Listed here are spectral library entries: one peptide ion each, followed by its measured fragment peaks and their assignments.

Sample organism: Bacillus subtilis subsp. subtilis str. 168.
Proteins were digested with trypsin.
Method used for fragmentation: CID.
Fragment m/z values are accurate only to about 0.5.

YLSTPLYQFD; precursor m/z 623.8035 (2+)
277.1: I = 7 b2
281.1: I = 18 y2
391.1: I = 14 y3-H2O
392.1: I = 8
409.2: I = 28 y3
447.2: I = 30 b4-H2O
465.1: I = 22 b4
507.9: I = 5
510.4: I = 22
541.1: I = 7
543.3: I = 6
548.3: I = 8
557.3: I = 15
559.3: I = 7
572.2: I = 29 y4
575.4: I = 6
588.4: I = 6
592.5: I = 8
596.7: I = 5
601.9: I = 9
605.7: I = 57
606.3: I = 15
608.6: I = 7
609.6: I = 7
612.9: I = 6
614.6: I = 22 parent-H2O²⁺
657.4: I = 11 b6-H2O
675.4: I = 16 b6
685.7: I = 6
686.6: I = 7
752.3: I = 5
782.4: I = 100 y6
783.6: I = 5
802.4: I = 13
820.4: I = 39 b7-H2O
838.4: I = 38 b7
930.6: I = 8
948.6: I = 12 b8-H2O
966.5: I = 40 b8
1113.7: I = 12 b9
Estimated probability: 0.99

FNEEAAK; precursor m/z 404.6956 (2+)
120.0: I = 12
130.0: I = 1
147.1: I = 5 y1
200.2: I = 1
201.2: I = 1
217.1: I = 7
218.1: I = 6 y2
234.2: I = 1
245.0: I = 9 b2-NH3
262.1: I = 26 b2
263.1: I = 2
289.2: I = 10 y3
373.3: I = 4
374.1: I = 2
382.2: I = 6
387.3: I = 13
391.1: I = 5 b3
396.1: I = 100
418.2: I = 13 y4
475.2: I = 1
477.2: I = 1
485.3: I = 2
503.3: I = 2 b4-NH3
520.2: I = 2 b4
529.3: I = 3 y5-H2O
532.4: I = 1
547.2: I = 70 y5
548.3: I = 5 y5 iso1
556.3: I = 2
574.2: I = 3 b5-NH3
591.3: I = 2
626.3: I = 2
627.3: I = 2
643.4: I = 1
644.3: I = 8 y6-NH3 or b6-H2O
645.3: I = 6
654.3: I = 4
661.3: I = 29 y6
662.3: I = 4 b6
672.3: I = 3
Estimated probability: 0.99

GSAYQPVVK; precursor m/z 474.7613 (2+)
147.1: I = 3 y1
173.1: I = 8
198.0: I = 10 b3-H2O
201.0: I = 5
216.1: I = 2 b3
246.2: I = 3 y2
334.2: I = 4
351.1: I = 10 a4
363.2: I = 2
367.3: I = 3 y6²⁺
374.6: I = 2
379.1: I = 13 b4
395.1: I = 5
402.7: I = 38 y7²⁺
414.4: I = 4
437.1: I = 3
442.2: I = 42 y4
456.4: I = 14
457.2: I = 6
465.7: I = 100 parent-H2O²⁺
466.3: I = 5
489.2: I = 4 b5-H2O
490.2: I = 4 b5-NH3
507.2: I = 15 b5
552.4: I = 2 y5-H2O
570.4: I = 35 y5
596.3: I = 3
610.9: I = 5
633.5: I = 3
634.4: I = 6
646.6: I = 4
703.4: I = 2 b7
705.4: I = 2
733.4: I = 45 y6
746.6: I = 5
747.5: I = 21
748.5: I = 7
801.6: I = 3
802.4: I = 20 b8
804.5: I = 16 y7
Estimated probability: 0.99

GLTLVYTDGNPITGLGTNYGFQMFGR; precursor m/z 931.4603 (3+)
484.3: I = 17 b5
510.3: I = 19 y4
638.4: I = 19 y5
648.7: I = 13
668.7: I = 11
713.7: I = 17
748.6: I = 20 b7
775.2: I = 17 y14²⁺
785.5: I = 24 y6
842.5: I = 47 y7
863.6: I = 18 b8
880.1: I = 19 y16²⁺
885.7: I = 22 b18-H2O²⁺
913.7: I = 24
919.6: I = 21
965.6: I = 15 y18²⁺
976.4: I = 26 b19²⁺
1005.6: I = 37 y8
1006.5: I = 11 y8 iso1
1023.6: I = 15
1034.7: I = 17 b10
1064.6: I = 24 y20-H2O²⁺
1073.6: I = 22 y20²⁺
1074.2: I = 19
1078.2: I = 13 b21²⁺
1119.4: I = 15
1133.5: I = 14
1137.6: I = 17
1142.1: I = 13 b22²⁺
1146.5: I = 67
1155.4: I = 100 y21²⁺
1186.8: I = 14
1204.8: I = 17 y22²⁺
1207.9: I = 27 b23²⁺
1244.8: I = 15 b12
1277.6: I = 14 y11
1281.5: I = 26 b24²⁺
1345.7: I = 12 b13
1402.8: I = 17 b14
1516.0: I = 18 b15
Estimated probability: 0.99